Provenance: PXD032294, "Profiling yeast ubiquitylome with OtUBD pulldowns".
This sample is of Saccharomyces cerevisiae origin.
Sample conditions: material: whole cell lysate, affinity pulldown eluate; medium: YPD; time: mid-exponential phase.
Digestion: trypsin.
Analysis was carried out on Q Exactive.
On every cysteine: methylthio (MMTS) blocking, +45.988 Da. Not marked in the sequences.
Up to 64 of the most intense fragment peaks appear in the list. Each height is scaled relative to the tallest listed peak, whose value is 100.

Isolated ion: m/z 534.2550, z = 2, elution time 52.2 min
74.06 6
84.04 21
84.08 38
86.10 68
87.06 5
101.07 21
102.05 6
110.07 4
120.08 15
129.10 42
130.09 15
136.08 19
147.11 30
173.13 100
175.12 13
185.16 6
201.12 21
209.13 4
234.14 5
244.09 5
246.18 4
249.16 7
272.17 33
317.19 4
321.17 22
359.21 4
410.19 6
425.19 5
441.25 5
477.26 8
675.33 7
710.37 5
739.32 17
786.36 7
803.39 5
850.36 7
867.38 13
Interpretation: SLQDM(+15.99)GVSSK (confidence 99%)
Modified residues: oxidation on M5; Chemical formula: C42H74N12O18S; Error: -1.0 ppm; Cleavages seen: 6 of 9; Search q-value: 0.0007; From protein: Polyamine transporter 3 (TPO3, Q06451); Residues: 55-64
Peak assignments:
74.06 6 ?
84.04 21 Q-17 immonium
84.08 38 K-17 immonium
86.10 68 L/I immonium
87.06 5 ?
101.07 21 Q immonium
102.05 6 ?
110.07 4 ?
120.08 15 ?
129.10 42 y1-18
130.09 15 y1-17
136.08 19 ?
147.11 30 y1
173.13 100 a2
175.12 13 ?
185.16 6 ?
201.12 21 b2
209.13 4 ?
234.14 5 y2
244.09 5 int QD
246.18 4 ?
249.16 7 ?
272.17 33 ?
317.19 4 ?
321.17 22 y3
359.21 4 ?
410.19 6 ?
425.19 5 y8-18(2+)
441.25 5 ?
477.26 8 y5
675.33 7 y7-64
710.37 5 ?
739.32 17 y7
786.36 7 ?
803.39 5 ?
850.36 7 y8-17
867.38 13 y8